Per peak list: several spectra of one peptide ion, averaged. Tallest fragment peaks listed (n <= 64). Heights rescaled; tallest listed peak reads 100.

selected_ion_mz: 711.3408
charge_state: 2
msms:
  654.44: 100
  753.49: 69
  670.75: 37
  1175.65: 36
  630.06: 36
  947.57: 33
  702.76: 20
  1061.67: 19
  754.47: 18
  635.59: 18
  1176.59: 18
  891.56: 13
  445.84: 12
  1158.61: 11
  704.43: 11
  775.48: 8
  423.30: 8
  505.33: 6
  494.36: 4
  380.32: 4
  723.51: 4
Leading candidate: VM[Oxidation]NNGHVAGFFGR
Conf.: secure, 99%
Modified residues: oxidation on M2
Molecular formula: C62H92N20O17S
Calculated monoisotopic mass: 1420.6670 Da
Intensity explained: 65%
Peaks accounted for: 445.84: y8^2, 654.44: y6, 753.49: y7, 754.47: y7+i, 947.57: y9, 1061.67: y10, 1158.61: y11-17, 1175.65: y11, 1176.59: y11+i

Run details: In terms of species, the sample is from Zea mays. Precursors were fragmented using HCD. Fragments were measured at unit resolution, so match them within 0.5 m/z.